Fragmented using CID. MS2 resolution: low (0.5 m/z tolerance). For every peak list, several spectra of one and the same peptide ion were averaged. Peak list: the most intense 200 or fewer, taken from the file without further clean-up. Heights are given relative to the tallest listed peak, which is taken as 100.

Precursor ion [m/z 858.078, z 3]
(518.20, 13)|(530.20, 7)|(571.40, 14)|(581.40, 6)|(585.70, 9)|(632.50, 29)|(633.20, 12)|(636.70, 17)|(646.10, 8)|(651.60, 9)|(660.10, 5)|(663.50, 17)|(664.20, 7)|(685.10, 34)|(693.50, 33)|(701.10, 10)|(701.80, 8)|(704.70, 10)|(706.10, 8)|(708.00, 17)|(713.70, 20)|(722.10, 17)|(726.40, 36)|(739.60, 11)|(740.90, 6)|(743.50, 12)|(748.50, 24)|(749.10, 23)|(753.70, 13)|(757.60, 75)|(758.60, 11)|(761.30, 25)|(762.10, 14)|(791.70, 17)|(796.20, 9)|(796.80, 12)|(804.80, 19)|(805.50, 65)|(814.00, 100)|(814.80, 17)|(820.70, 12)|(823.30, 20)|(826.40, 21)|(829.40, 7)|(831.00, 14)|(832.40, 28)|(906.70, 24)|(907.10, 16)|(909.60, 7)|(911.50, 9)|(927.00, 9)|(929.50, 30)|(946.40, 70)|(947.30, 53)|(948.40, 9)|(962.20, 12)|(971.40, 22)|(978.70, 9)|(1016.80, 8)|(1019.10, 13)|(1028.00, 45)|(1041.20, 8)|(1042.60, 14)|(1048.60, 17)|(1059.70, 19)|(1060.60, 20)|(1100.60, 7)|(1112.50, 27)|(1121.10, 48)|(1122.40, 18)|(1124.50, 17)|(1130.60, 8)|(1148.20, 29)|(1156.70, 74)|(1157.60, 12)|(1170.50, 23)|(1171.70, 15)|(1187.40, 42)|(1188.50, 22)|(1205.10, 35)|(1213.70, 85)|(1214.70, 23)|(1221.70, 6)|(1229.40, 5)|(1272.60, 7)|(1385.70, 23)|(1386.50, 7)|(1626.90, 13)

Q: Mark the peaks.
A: y5+ = 518.20, y7+ +EN = 761.30, y8+ +A = 832.40, y9+ +N = 946.40, y10++ +I = 530.20, y11+ +A = 1130.60, b6+ = 663.50, b10++ = 571.40, b11+ +M = 1272.60, b11++ = 636.70, b12+ +I = 1385.70, b12++ = 693.50, b13++ +G = 722.10, b14++ +A = 757.60, b15+ +I = 1626.90, b15++ = 814.00, b17++ +NA = 906.70, b19++ +EN = 1028.00, b21++ +GE = 1121.10, b22++ +A = 1156.70, b23++ +N = 1213.70, y12-NH3+ = 1170.50, b14-H2O++ = 748.50, b18-H2O++ = 962.20, b19-H2O++ = 1019.10, y9+ isotope = 947.30, y12-NH3+ isotope = 1171.70, b12+ isotope = 1386.50

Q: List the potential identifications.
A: GHLQNISNNYMIGAINAENGEANK
Match probability: 0.99

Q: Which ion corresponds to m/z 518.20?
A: Peak m/z 518.20 -> y5+: the last 5 residues (GEANK), charge 1+.

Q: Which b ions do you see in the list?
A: b6, b10, b11, b12, b13, b14, b15, b17, b19, b21, b22 and b23.

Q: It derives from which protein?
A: Aconitate hydratase, mitochondrial (SPAC24C9.06c, O13966), residues 614 to 637.

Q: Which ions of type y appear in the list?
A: y5, y7, y8, y9, y10 and y11.